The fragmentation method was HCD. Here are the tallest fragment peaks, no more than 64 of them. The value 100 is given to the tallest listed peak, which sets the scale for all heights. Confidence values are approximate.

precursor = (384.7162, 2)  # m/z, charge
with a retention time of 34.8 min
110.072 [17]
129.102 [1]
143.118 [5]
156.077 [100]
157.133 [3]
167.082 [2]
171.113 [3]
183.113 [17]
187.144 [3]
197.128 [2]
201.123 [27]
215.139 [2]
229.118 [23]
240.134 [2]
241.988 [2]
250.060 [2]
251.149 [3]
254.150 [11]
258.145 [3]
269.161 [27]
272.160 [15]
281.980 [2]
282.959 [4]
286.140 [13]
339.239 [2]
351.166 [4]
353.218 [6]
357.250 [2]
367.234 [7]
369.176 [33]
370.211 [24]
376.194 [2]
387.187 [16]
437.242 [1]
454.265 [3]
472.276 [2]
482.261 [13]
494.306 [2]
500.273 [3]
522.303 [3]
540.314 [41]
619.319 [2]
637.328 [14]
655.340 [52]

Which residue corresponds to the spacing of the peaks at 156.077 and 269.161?
The gap amounts to 113.084; the matching residue is leucine or isoleucine (L/I) at residue mass 113.084.

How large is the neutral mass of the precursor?
Take the m/z, subtract 1.00728, multiply what remains by 2, and you get 767.418 Da.

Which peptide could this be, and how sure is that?
IDGITIH
Confidence in the match: very high, 99%

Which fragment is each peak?
immonium H 110.072; int. GI-CO 143.118; y1 156.077; int. GI 171.113; int. IT-CO 187.144; int. IT-H2O 197.128; a2 201.123; int. IT 215.139; b2 229.118; y2-H2O 251.149; int. GIT-H2O 254.150; a3 258.145; y2 269.161; int. GIT 272.160; b3 286.140; y3 370.211; int. DGIT 387.187; a5 472.276; b5-H2O 482.261; b5 500.273; y5-H2O 522.303; y5 540.314; y6-H2O 637.328; y6 655.340